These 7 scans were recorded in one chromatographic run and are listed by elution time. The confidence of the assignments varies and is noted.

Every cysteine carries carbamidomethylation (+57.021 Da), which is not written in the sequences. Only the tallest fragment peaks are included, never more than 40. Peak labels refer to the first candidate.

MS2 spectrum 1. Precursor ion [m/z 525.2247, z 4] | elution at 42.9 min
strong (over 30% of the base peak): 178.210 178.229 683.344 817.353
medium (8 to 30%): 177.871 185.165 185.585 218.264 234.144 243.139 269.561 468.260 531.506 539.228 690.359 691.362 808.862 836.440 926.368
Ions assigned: b13^2+ at 817.353 | b15^2+ +MS at 926.368
Candidate: EGDTKDKK[GG]DEEEDMSLD
P(correct): 20%
Runners-up: EGDTKDK[GG]KDEEEDMSLD [20%]; EGDTK[GG]DKKDEEEDMSLD [20%]
The peaks do not settle the modification site.

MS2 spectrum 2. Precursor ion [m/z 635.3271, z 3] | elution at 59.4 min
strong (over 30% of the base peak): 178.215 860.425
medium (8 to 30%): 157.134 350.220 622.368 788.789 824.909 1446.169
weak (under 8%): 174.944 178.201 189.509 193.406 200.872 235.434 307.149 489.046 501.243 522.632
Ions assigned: y12^2+ at 824.909 | y13^2+ +A at 860.425 | a2 at 157.134
Candidate: ALASSGFK[GG]YLEYERR
P(correct): 60%

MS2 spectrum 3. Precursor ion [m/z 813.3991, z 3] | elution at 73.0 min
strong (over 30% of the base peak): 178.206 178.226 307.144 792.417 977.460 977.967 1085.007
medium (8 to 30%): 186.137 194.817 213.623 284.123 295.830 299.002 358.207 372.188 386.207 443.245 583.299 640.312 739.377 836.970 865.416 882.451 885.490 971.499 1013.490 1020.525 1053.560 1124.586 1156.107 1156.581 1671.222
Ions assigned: y2 +CK at 307.144 | y5 +GYI at 640.312 | y6 +V at 739.377 | y17^2+ at 977.460 | y20^2+ +SGA at 1085.007 | int. PAD at 284.123 | y17^2+ 13C at 977.967
Candidate: VGLSGAPADACSTAQK[GG]AVGYICK
P(correct): 90%

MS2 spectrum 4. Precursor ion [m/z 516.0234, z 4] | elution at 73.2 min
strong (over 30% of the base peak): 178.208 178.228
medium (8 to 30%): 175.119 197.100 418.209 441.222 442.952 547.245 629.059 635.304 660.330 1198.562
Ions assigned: y1 +R at 175.119 | y3 +QD at 418.209 | y4 +E at 547.245 | y5 +L at 660.330
Candidate: NK[GG]FDVQKALSGVLEQDR
P(correct): 45%
Runners-up: NKFDVQK[GG]ALSGVLEQDR [40%]
The peaks do not settle the modification site.

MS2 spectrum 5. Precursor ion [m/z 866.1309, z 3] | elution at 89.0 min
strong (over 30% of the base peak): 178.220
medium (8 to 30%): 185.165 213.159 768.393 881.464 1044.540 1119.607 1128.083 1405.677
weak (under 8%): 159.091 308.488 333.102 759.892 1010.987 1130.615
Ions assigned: y7 at 768.393 | y8 +L at 881.464 | y9 +Y at 1044.540 | b2 +IV at 213.159 | a2 at 185.165 | immonium W at 159.091
Candidate: IVSVDK[GG]QQQWLLYLSNSGYLK
P(correct): 60%

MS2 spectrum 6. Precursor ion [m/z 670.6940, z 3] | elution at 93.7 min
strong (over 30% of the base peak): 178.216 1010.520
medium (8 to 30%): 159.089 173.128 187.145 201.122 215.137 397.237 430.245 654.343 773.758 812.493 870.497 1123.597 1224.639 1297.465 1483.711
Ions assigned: y5 at 654.343 | y7 +NK[GG] at 1010.520 | y8 +L at 1123.597 | y9 +T at 1224.639 | b2 +LT at 215.137 | b4-H2O at 397.237 | a2 at 187.145
Candidate: LTSLLEETLNK[GG]FNFAR
P(correct): 90%

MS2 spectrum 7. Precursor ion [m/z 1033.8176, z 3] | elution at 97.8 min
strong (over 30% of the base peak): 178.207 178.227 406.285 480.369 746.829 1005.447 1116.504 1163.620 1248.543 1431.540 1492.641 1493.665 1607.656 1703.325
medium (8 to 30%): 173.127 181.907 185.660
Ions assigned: y8 at 1005.447 | y10 +DQ at 1248.543 | y12 +PF at 1492.641 | y12^2+ at 746.829 | y13 +D at 1607.656 | y19^2+ at 1116.504 | b9 at 1163.620
Candidate: SFIK[GG]DYPVVSIEDPFDQDDWGAWQK
P(correct): 90%

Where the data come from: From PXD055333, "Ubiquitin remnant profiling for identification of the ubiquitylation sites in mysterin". Sample source (organism): Homo sapiens. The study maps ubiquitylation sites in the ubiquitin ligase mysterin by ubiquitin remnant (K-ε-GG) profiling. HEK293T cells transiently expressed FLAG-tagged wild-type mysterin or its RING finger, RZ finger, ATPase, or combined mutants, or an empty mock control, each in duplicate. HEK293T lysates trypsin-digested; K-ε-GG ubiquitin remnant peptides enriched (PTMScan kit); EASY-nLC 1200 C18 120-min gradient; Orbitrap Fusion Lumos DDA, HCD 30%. Recorded for this sample: strain: HEK293T; material: cells; genotype: mysterin ATPase mutant (K2426A/K2775A) overexpression; extract: K-ε-GG ubiquitin remnant peptide enrichment. Protease: trypsin. MS/MS on Orbitrap Fusion Lumos, fragmentation by HCD.